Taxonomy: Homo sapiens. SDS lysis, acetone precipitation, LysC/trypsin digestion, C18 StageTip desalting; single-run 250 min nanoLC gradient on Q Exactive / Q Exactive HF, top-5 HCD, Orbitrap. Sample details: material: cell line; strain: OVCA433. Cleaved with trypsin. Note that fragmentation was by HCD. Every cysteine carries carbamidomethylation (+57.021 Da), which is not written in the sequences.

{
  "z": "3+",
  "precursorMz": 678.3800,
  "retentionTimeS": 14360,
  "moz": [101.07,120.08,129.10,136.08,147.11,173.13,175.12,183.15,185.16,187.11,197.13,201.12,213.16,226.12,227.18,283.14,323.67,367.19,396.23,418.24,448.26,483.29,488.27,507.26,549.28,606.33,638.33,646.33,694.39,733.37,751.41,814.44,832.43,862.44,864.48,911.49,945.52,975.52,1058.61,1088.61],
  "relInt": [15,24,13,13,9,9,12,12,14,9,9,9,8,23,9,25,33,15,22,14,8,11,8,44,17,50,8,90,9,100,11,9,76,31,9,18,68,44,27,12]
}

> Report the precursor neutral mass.
2032.118 Da. Working: subtract the proton mass 1.00728 from the m/z, then multiply by 3.

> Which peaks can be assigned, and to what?
175.12 [y1]; 418.24 [y4]; 549.28 [y5]; 646.33 [y6]; 323.67 [y6(2+)]; 733.37 [y7]; 367.19 [y7(2+)]; 832.43 [y8]; 945.52 [y9]; 1058.61 [y10]; 507.26 [b5]; 606.33 [b6]; 862.44 [b8]; 975.52 [b9]; 1088.61 [b10]; 197.13 [a2]; 185.16 [internal-LV-CO]; 187.11 [internal-VS]; 213.16 [internal-LV]; 226.12 [internal-PQ]; 227.18 [internal-II]; 283.14 [internal-GPQ]; 396.23 [internal-LGPQ]; 483.29 [internal-QQII]; 694.39 [internal-PQVQQI]; 101.07 [Imm-Q]

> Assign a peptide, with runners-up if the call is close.
* [-17.0265]-QLGPQVQQIILVSPMGVSR (0.99)